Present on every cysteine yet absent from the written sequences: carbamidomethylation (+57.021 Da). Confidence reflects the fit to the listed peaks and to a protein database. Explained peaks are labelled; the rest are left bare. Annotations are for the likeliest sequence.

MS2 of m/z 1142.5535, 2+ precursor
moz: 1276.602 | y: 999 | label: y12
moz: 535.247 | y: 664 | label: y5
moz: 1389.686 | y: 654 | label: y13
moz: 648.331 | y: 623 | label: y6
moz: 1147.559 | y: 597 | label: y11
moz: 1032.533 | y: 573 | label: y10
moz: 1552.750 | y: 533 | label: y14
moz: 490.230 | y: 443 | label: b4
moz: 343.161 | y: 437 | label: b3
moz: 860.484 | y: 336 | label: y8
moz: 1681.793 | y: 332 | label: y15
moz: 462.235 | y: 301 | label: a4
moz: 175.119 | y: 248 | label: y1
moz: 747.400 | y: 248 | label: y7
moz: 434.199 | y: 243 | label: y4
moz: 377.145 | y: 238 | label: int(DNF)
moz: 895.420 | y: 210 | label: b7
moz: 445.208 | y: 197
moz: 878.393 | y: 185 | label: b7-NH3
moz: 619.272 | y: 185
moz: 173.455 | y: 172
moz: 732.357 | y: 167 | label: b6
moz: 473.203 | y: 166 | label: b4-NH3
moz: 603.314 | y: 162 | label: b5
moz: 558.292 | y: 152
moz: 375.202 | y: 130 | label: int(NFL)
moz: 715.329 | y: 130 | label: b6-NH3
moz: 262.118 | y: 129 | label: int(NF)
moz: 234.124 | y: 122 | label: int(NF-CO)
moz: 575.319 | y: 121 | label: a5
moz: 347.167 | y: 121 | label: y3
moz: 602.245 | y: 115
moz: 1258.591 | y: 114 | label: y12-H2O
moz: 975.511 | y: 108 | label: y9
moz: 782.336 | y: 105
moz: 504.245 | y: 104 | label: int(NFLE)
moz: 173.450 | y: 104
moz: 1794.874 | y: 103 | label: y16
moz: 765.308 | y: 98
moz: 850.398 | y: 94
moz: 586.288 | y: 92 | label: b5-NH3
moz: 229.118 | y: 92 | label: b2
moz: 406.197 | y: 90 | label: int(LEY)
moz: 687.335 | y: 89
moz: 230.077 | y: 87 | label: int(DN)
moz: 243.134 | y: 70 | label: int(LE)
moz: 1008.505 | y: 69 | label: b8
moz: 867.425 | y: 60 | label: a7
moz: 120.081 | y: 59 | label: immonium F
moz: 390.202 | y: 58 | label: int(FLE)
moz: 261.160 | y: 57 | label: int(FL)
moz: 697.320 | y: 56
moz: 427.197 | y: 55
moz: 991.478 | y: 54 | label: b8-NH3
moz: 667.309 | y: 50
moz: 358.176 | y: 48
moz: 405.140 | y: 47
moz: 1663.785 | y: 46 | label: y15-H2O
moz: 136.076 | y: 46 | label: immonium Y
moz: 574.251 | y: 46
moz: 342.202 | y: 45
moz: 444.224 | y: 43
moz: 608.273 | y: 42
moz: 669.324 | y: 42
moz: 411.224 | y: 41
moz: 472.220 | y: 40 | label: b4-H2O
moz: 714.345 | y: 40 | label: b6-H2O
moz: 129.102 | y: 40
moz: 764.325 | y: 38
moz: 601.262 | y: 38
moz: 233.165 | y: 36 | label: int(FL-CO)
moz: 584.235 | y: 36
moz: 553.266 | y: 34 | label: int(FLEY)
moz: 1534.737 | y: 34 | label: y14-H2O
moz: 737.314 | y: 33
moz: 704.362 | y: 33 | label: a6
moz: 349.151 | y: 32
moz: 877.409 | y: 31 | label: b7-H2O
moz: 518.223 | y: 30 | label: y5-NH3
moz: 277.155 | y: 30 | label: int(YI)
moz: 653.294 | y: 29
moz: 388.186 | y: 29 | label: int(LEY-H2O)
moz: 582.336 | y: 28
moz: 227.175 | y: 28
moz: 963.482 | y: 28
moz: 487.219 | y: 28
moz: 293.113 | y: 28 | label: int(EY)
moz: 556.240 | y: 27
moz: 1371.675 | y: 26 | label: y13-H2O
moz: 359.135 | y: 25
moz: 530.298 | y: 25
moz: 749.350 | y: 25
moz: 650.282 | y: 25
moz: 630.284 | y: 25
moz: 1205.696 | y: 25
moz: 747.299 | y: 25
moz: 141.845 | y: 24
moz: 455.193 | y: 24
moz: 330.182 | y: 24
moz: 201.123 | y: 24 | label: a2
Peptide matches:
1. LDNFLEYIEDGDLVITSGDR (very strong)
Modified residues: none
Calculated mass: 2283.0907 Da
Precursor error: +0.8 ppm
Intensity explained: 82%
Cleavages seen: 17 of 19
Protein match: Phosphate acetyltransferase (pta, A0AA86DY27)
Protein positions: 245-264
Species: Sulfurospirillum multivorans
Measured neutral mass: 2283.092 Da

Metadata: Species listed for the study: Sulfurospirillum multivorans and Sulfurospirillum cavolei NBRC 109482. Recorded for this sample: material: cells; extract: crude extract, short SDS gel cleanup. Digestion protease: trypsin. Fragmentation: HCD; instrument: Orbitrap Fusion.